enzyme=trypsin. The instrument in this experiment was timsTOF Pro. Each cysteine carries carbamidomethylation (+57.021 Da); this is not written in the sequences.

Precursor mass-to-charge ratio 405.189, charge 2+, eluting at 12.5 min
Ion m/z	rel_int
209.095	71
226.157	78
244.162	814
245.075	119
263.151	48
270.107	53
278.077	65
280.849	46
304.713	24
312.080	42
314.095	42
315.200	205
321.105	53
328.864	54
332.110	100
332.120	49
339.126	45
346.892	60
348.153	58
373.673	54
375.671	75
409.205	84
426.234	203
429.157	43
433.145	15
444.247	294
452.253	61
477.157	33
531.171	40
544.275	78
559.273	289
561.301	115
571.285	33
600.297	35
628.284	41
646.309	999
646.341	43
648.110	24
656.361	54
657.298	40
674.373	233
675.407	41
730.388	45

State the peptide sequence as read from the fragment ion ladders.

Neutral precursor mass: 808.363 Da, from m/z 405.189 at charge 2+.

Take water plus a proton (19.018) as the start and read the y series from the C-terminus:
y2 244.162: +225.144 = tentatively K + P, order unknown
y3 315.200: +71.038 = A
y4 444.247: +129.047 = E
y5 559.273: +115.026 = D
y6 646.309: +87.036 = S
Difference between MH+ and the last y ion: 163.06 = Y

These singly charged ions give only part of the sequence: YSDEA<225.144>.

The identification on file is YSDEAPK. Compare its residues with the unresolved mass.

Gap 225.144 -> PK (225.148)
Total: 808.360 Da calculated, 808.363 Da from the precursor.

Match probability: 99%
Labelled peaks: y2-H2O 226.157; y2 244.162; y3 315.200; int SDE 332.110; y4-H2O 426.234; y4 444.247; b4-H2O 477.157; y5 559.273; y6-H2O 628.284; y6 646.309